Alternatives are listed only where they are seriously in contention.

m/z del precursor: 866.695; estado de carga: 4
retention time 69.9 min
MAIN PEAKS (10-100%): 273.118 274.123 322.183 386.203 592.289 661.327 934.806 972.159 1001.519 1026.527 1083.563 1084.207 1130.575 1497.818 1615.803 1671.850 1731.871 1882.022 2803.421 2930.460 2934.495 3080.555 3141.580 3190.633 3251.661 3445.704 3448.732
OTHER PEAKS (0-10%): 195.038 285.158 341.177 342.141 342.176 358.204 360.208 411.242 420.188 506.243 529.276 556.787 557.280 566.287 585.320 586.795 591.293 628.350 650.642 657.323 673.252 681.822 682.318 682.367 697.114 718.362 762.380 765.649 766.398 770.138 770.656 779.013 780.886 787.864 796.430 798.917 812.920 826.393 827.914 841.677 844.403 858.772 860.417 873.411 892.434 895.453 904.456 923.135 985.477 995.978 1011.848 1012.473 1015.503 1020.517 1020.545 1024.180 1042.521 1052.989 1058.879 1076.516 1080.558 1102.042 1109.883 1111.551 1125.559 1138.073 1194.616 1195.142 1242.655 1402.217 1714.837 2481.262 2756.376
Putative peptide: TNGIFQTQADIDN(deam)YKNAAGVVIQPNAKPGDFR (confidence 0.55); else TNGIFQTQADIDNYKN(deam)AAGVVIQPNAKPGDFR (confidence 0.30)
From protein: TonB-linked outer membrane protein, SusC/RagA family (SAMN05444388_101374, A0A1M5GE35)
Position in protein: 830-861
Organism: Flavobacterium johnsoniae
Measured neutral mass: 3462.751 Da
Marked peaks for the first candidate: {"y2": 322.183, "y5": 591.293, "y8": 904.456, "y9": 1001.519, "y11": 1242.655, "y14": 1497.818, "y17(3+)": 585.320, "y18": 1882.022, "y19(3+)": 682.367, "y20(2+)": 1080.558, "y21(2+)": 1138.073, "y22(2+)": 1194.616, "y24(3+)": 858.772, "y26": 2803.421, "y26(2+)": 1402.217, "y30(3+)": 1083.563, "y30(4+)": 812.920, "b3": 273.118, "b4": 386.203, "b6": 661.327, "b7": 762.380, "b10": 1076.516, "b19(2+)": 1012.473, "b21(2+)": 1111.551, "y3-17": 420.188, "y10-17(2+)": 556.787, "y30-18(2+)": 1615.803, "b8-17": 873.411, "b20-18(2+)": 1052.989, "int NGI": 285.158}

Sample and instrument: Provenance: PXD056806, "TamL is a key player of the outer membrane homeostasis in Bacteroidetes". Derived from Flavobacterium johnsoniae. Sample conditions: medium: CYE medium. The sample was digested using trypsin. Tandem mass spectra were obtained on timsTOF Pro.